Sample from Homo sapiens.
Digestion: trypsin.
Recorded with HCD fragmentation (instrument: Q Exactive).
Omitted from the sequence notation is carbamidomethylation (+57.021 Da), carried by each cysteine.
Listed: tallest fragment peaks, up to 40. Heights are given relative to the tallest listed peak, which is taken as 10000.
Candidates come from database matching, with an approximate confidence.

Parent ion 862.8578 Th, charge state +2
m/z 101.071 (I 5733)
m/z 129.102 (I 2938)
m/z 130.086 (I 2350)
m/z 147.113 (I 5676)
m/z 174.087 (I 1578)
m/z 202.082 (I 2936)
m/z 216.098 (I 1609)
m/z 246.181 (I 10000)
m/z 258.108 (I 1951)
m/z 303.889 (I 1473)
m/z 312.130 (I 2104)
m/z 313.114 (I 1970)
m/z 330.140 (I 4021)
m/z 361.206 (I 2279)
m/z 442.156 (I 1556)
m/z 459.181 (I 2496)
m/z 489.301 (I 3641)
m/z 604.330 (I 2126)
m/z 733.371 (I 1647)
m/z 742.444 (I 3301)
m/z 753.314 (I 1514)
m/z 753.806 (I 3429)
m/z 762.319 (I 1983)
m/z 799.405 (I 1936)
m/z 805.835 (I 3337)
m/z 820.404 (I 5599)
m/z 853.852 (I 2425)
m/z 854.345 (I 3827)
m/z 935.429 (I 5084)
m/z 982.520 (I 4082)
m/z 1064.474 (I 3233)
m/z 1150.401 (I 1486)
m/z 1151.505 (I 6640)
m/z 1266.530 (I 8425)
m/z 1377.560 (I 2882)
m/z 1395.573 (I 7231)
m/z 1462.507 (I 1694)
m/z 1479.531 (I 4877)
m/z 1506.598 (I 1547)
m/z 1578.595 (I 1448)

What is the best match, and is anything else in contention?
NSQEDSEDSEDKDVK
Conf.: confident
Competing matches: none found

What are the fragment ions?
mz,ion
246.18,y2
1266.53,y11
1395.57,y12
1151.51,y10
101.07,imm(Q)
147.11,y1
820.40,y7
935.43,y8
1479.53,b13
330.14,b3
854.35,parent-NH3²⁺
489.30,y4
753.81,y13-NH3²⁺
805.84,y14²⁺
1064.47,y9
129.10,y1-H2O
202.08,b2
1377.56,y12-H2O
459.18,b4
853.85,parent-H2O²⁺
130.09,y1-NH3
361.21,y3
604.33,y5
312.13,b3-H2O
762.32,y13²⁺
313.11,b3-NH3
258.11,int QE
1462.51,b13-NH3
733.37,y6
216.10,int SQ
174.09,a2
442.16,b4-NH3
1506.60,y13-NH3
753.31,y13-H2O²⁺
1578.60,b14

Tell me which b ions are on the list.
b2, b3, b4, b13 and b14.